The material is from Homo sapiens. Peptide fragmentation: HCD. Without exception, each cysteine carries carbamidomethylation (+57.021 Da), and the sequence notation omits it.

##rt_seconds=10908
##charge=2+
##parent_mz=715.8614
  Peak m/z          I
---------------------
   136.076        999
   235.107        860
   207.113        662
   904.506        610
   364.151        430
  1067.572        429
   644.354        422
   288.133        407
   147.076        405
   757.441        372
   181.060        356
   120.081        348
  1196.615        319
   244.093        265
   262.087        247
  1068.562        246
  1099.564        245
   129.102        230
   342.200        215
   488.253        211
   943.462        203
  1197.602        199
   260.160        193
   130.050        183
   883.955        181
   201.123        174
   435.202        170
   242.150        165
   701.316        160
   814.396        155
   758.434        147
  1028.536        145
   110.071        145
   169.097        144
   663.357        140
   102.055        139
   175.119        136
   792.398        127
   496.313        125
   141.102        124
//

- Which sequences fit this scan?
  YAEYFLRPMLQ
How sure: high, 99%

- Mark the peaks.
  147.076 [y(1) +Q], 260.160 [y(2) +L], 488.253 [y(4) +PM], 644.354 [y(5) +R], 757.441 [y(6) +L], 904.506 [y(7) +F], 1067.572 [y(8) +Y], 1196.615 [y(9) +E], 235.107 [b(2) +YA], 364.151 [b(3) +E], 943.462 [b(7)], 130.050 [y(1)-NH3], 242.150 [y(2)-H2O], 207.113 [a(2)], 102.055 [imm E], 120.081 [imm F], 136.076 [imm Y]